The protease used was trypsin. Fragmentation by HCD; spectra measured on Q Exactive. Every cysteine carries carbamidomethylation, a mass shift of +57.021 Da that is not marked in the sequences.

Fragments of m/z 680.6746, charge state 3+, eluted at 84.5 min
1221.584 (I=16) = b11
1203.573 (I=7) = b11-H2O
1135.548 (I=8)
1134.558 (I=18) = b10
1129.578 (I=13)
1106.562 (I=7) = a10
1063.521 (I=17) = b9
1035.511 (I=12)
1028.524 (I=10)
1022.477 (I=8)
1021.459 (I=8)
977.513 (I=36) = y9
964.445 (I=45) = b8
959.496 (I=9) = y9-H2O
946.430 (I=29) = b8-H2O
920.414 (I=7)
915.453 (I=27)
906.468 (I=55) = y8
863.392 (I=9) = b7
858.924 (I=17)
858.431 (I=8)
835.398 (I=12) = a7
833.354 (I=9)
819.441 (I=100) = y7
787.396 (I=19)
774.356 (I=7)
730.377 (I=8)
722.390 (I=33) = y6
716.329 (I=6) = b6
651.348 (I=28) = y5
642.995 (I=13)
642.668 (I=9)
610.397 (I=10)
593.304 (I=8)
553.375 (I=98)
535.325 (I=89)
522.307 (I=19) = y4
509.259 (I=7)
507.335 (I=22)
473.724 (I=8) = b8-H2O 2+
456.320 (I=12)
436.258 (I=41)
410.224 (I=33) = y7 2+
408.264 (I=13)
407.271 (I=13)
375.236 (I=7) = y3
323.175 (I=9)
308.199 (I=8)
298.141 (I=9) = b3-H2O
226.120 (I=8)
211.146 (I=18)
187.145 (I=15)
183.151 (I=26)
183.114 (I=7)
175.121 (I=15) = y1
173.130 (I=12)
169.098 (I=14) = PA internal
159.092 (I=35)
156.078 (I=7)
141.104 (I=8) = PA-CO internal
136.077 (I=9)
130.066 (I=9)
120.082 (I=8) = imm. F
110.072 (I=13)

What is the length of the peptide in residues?
18 residues.

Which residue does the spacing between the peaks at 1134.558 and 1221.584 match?
Difference 87.026, in line with serine (S) (residue mass 87.032).

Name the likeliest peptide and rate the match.
IDSQ(deam)RDFTVASPAEFVTR
Chance of being right: 95%

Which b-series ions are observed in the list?
b6, b7, b8, b9, b10 and b11.